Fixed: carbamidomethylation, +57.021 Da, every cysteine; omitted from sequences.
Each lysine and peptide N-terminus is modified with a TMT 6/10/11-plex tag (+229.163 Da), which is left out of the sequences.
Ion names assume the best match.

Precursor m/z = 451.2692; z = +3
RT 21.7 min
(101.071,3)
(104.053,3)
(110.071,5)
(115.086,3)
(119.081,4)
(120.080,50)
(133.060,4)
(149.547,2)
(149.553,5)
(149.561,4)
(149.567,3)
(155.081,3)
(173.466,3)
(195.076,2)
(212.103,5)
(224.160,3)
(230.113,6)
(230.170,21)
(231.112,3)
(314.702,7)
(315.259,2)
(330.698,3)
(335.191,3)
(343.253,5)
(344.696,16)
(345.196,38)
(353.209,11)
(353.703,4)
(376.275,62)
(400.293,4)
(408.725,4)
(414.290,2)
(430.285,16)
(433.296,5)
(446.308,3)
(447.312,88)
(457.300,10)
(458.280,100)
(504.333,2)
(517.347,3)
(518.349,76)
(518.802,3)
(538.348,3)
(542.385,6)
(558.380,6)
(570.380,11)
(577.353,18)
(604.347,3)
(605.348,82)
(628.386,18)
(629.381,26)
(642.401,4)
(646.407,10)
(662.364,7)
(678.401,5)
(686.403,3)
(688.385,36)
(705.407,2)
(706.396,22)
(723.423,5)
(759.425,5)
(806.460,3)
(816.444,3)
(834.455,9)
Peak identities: 101.07 (imm Q), 120.08 (imm F), 212.10 (internal-TQ-H2O), 224.16 (y2++), 230.11 (internal-TQ), 230.17 (cleaved tag), 345.20 (b1), 376.28 (y1), 430.29 (a2), 447.31 (y2), 458.28 (b2), 518.35 (y3), 577.35 (a3), 605.35 (b3), 629.38 (y4-NH3), 646.41 (y4), 678.40 (a4), 688.39 (b4-H2O), 706.40 (b4), 806.46 (a5), 816.44 (b5-H2O), 834.46 (b5)
Shortlist: {"DLFTQAAK": "99%"}
Chemical formula: C56[13C]8H104N12[15N]2O17 | Theoretical neutral mass: 1350.7913 Da | Matched intensity: 77% | Bonds covered: 7 of 7 | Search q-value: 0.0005 | Source protein: non-specific serine/threonine protein kinase (CTHT_0045140, G0S9A6) | Order not fixed by the main ion series: none

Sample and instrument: The biological source of the sample is Thermochaetoides thermophila. Sample conditions: strain: CGMCC 3.17990; material: mycelium; medium: CCM medium; time: 3 days growth; temperature: 30, 50 and 55 °C mixed in one TMT set; fraction: 11. Digestion: trypsin. Which instrument and fragmentation? Q Exactive Plus and HCD.